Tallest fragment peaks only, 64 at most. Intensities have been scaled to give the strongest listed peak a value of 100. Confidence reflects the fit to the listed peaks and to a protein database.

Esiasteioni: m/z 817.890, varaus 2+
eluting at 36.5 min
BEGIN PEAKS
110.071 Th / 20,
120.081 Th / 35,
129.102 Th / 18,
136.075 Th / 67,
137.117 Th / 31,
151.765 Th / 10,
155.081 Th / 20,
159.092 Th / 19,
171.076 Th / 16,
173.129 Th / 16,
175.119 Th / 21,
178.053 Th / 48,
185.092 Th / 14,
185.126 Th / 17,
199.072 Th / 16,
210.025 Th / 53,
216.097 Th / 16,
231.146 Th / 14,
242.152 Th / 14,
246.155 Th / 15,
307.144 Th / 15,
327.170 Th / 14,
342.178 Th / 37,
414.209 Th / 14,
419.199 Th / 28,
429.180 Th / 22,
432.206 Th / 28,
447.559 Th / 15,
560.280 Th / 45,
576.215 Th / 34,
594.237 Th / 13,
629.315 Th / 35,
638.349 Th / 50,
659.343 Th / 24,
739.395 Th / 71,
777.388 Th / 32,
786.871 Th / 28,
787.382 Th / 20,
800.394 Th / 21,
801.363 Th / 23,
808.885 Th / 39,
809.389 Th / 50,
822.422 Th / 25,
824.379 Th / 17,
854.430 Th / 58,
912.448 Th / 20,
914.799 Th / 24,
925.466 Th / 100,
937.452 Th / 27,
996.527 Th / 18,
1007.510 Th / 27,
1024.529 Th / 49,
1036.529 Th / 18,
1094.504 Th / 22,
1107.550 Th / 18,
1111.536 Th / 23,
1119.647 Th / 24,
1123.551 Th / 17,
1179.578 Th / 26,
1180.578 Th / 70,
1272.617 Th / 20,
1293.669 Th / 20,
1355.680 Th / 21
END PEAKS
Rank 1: QSFTM(ox)VADTPENLR(+10) [very high]
Calculated monoisotopic mass: 1633.7645 Da; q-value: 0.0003; Protein match: LIM and SH3 domain protein 1 (LASP1, Q14847); Order taken from the database: Q1-S2, T4-M5, E11-L13
Annotation:
* 120.081 = imm(F)
* 185.126 = y1
* 199.072 = b2-NH3
* 216.097 = b2
* 419.199 = y7-NH3^2
* 638.349 = y5
* 739.395 = y6
* 808.885 = precursor-H2O^2
* 809.389 = precursor-NH3^2
* 854.430 = y7
* 925.466 = y8
* 1007.510 = y9-NH3
* 1024.529 = y9
* 1094.504 = b10
* 1272.617 = y11
* 1355.680 = y12-CH4SO

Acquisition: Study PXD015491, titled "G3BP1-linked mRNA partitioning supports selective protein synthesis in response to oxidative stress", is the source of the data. The sample analysed here came from Homo sapiens. Sample conditions: strain: PC-3; material: cells; extract: streptavidin pull-down of APEX-biotinylated proteins; silac mix: light empty-vector APEX control and heavy APEX-G3BP1. Protease: trypsin. Recorded with HCD fragmentation (instrument: Orbitrap Fusion Lumos).